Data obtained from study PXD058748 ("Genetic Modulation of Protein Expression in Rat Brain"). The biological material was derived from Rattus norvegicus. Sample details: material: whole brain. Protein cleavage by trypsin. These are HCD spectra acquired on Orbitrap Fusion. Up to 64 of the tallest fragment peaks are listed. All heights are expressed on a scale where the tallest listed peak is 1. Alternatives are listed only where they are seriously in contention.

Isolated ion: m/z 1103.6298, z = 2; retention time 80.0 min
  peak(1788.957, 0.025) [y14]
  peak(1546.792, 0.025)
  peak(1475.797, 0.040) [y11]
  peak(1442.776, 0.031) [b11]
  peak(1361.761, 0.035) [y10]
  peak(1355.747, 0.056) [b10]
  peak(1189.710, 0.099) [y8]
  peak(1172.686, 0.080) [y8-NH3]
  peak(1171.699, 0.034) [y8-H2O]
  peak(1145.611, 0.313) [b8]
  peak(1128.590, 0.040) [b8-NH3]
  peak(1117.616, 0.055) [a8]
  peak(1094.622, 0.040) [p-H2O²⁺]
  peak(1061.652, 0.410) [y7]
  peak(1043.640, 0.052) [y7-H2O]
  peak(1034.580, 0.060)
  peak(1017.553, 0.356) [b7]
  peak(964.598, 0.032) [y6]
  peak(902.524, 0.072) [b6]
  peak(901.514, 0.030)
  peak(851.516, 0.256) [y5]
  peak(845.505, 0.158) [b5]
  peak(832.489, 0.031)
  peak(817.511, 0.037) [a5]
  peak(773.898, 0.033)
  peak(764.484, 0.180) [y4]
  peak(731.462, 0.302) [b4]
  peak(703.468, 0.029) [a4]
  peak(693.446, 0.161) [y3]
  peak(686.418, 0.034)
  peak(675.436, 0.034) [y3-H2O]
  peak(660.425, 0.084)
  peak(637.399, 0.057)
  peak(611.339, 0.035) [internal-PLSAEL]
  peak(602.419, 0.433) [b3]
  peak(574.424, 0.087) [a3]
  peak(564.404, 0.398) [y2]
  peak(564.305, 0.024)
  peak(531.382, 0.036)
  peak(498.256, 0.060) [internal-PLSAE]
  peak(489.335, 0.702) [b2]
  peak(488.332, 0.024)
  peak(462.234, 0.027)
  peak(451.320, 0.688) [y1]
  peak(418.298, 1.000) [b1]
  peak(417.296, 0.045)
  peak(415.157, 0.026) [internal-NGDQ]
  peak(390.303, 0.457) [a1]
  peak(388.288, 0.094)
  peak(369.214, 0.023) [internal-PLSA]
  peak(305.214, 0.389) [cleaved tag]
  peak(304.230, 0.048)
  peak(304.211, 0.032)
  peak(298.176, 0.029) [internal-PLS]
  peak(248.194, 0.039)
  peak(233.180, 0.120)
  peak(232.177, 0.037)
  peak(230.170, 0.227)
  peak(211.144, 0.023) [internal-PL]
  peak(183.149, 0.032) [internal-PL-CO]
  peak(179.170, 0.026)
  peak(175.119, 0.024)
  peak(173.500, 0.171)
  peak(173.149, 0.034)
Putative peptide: (+304.21)-IAIENGDQPLSAELK(+304.21), probability 0.99
Chemical formula: C85[13C]14H166N20[15N]4O31; Calculated monoisotopic mass: 2205.2502 Da; Share of listed intensity explained: 84%; Cleavages seen: 14 of 14; Taxon: Rattus norvegicus; Neutral mass: 2205.245 Da; Residues whose order the peaks leave open: none